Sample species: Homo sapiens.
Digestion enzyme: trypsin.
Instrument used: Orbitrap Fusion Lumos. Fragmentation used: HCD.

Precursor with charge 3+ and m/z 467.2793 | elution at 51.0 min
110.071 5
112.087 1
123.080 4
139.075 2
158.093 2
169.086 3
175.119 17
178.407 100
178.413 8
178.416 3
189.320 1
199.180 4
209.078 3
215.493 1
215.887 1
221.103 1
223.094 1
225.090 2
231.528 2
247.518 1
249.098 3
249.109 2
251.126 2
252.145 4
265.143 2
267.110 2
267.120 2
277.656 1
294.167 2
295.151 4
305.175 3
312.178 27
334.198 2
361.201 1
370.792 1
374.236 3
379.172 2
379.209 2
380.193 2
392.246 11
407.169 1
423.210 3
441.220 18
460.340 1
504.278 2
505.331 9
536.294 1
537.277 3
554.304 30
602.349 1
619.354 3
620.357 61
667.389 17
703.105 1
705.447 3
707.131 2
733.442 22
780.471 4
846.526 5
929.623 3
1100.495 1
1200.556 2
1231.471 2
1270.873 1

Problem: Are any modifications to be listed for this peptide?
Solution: Yes, as follows: a TMTpro tag on the N-terminus.

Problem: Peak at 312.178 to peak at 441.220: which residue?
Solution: For a gap of 129.042, the match is glutamate (E), with residue mass 129.043.

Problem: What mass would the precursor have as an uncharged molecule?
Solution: The calculation (m/z − 1.00728) × 3 returns 1398.816 Da.

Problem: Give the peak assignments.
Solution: 175.119 (y1 +R), 312.178 (y2 +H), 441.220 (y3 +E), 554.304 (y4 +L), 277.656 (y4 2+), 667.389 (y5 +L), 334.198 (y5 2+), 780.471 (y6 +L), 392.246 (b1 +[+304.2071]-S), 505.331 (b2 +L), 620.357 (b3 +D), 733.442 (b4 +L), 846.526 (b5 +L), 158.093 (y1-NH3), 294.167 (y2-H2O), 295.151 (y2-NH3), 423.210 (y3-H2O), 536.294 (y4-H2O), 537.277 (y4-NH3), 602.349 (b3-H2O), 705.447 (a4), 249.098 (internal EH-H2O), 267.110 (internal EH), 380.193 (internal LEH), 110.071 (immonium H), 112.087 (immonium R-NH3)

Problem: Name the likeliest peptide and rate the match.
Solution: [+304.2071]-SLDLLLEHR (confidence 0.99)

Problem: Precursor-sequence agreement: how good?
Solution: The m/z should be 467.2791 in theory, so the error is +0.4 ppm.

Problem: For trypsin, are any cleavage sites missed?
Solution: Missed cleavages: none.